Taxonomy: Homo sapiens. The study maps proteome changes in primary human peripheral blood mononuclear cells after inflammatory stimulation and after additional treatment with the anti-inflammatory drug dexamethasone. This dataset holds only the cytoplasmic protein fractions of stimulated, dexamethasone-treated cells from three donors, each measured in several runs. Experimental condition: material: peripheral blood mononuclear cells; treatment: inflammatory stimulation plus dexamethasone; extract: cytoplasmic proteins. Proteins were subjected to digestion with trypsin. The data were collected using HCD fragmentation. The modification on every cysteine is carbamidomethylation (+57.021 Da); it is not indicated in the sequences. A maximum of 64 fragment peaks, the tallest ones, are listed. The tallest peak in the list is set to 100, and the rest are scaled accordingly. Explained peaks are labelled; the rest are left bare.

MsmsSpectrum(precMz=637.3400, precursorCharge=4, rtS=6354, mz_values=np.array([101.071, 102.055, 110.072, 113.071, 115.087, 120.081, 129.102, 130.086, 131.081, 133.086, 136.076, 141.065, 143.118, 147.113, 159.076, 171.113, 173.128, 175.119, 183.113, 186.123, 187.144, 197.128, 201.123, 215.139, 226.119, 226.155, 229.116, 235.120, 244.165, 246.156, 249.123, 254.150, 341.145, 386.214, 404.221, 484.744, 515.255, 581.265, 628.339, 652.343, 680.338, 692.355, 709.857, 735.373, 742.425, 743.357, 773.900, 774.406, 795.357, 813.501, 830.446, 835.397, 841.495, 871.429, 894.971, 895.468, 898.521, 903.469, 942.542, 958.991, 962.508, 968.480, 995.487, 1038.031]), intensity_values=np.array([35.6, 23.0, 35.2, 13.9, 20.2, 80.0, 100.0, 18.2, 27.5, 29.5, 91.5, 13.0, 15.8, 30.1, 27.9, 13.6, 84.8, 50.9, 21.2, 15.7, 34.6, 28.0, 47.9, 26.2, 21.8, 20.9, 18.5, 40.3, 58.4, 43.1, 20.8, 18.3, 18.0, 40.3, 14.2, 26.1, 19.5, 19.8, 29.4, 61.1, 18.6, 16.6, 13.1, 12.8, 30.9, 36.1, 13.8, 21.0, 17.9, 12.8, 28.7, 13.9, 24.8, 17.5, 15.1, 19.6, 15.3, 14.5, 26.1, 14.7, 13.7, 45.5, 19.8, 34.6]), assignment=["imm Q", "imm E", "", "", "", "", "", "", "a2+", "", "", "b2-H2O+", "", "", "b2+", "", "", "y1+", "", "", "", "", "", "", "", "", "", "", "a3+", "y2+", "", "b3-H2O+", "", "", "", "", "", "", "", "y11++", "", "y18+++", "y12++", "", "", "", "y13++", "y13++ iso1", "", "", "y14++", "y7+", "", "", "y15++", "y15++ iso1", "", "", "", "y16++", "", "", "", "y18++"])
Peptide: GTITVSAQELKDNRVVTMEVEAR
Probability: 99%
Formula: C106H184N32O38S | Calculated mass: 2545.3170 Da | Precursor error: +5.4 ppm | Explained intensity: 30% | Organism: Homo sapiens | Measured neutral mass: 2545.331 Da